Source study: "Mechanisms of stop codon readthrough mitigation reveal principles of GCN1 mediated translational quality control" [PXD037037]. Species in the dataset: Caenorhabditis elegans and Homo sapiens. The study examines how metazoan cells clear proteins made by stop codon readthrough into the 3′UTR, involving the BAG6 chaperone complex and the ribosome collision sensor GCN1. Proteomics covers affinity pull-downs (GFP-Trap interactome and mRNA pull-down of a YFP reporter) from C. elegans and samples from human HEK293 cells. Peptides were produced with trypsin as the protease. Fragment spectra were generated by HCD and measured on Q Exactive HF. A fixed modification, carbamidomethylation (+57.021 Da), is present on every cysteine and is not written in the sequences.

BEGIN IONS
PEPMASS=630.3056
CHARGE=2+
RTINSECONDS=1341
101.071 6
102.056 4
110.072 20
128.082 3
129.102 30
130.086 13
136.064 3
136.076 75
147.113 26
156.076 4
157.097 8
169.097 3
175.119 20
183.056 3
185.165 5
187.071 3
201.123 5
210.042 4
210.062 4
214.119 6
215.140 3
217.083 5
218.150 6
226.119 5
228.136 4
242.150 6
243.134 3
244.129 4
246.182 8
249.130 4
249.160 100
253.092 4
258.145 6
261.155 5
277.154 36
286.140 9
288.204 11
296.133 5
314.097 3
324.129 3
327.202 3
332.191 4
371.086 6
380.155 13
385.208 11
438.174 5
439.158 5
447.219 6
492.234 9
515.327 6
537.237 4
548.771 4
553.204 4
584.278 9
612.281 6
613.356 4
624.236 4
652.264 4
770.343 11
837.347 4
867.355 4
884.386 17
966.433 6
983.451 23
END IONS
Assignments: 102.056: E immonium, 110.072: H immonium, 129.102: y(1)-H2O, 130.086: y(1)-NH3, 136.076: Y immonium, 147.113: y(1), 187.071: internal GE, 214.119: internal VN, 244.129: y(2)-NH3, 249.160: a(2), 253.092: internal HD, 261.155: y(2), 277.154: b(2), 324.129: internal GEH, 327.202: internal IVN, 332.191: y(3), 438.174: internal NGEH, 439.158: internal GEHD, 447.219: y(4), 492.234: y(9) 2+, 548.771: y(10) 2+, 584.278: y(5), 770.343: y(7), 867.355: y(8)-NH3, 884.386: y(8), 966.433: y(9)-NH3, 983.451: y(9)
Candidate: YIVNGEHDANK (0.99)
Modified residues: none
Formula: C54H82N16O19
Monoisotopic mass: 1258.5942 Da
Mass error: +1.9 ppm
Intensity explained: 67%
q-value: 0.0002
Source protein: Eukaryotic translation initiation factor 5 (C37C3.2, Q22918)
Location: 74-84
Organism: Caenorhabditis elegans
Precursor neutral mass: 1258.597 Da
Residues the ladder does not order: G5-E6